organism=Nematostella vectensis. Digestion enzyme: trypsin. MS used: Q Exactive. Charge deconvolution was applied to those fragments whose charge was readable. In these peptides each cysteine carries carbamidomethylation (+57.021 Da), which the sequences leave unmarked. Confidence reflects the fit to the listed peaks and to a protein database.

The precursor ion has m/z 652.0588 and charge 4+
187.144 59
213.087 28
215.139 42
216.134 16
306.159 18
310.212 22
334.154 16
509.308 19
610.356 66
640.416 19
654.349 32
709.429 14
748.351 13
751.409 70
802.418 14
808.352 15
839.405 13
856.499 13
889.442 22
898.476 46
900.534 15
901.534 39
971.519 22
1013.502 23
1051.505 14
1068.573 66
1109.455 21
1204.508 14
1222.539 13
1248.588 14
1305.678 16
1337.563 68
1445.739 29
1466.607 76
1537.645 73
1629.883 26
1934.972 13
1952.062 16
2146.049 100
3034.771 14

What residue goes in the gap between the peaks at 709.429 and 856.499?
For a gap of 147.070, the match is phenylalanine (F), with residue mass 147.068.

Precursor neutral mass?
The calculation (m/z − 1.00728) × 4 returns 2604.206 Da.

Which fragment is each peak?
509.308 = y4 | 610.356 = y5 | 709.429 = y6 | 856.499 = y7 | 971.519 = y8 | 1068.573 = y9 | 334.154 = b2 | 808.352 = b6 | 1109.455 = b8 | 1222.539 = b9 | 1337.563 = b10 | 1466.607 = b11 | 1537.645 = b12 | 306.159 = a2 | 213.087 = internal PD | 216.134 = internal SK

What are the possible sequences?
FWAHEHWDLDEAPDFVTFSKK
Match probability: 0.99
Not ruled out: n/a

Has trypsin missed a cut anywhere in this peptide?
No cut occurred after K20, so the count is 1.

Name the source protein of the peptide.
Uncharacterized protein (NEMVEDRAFT_v1g137575, A7SY55), residues 18 to 38.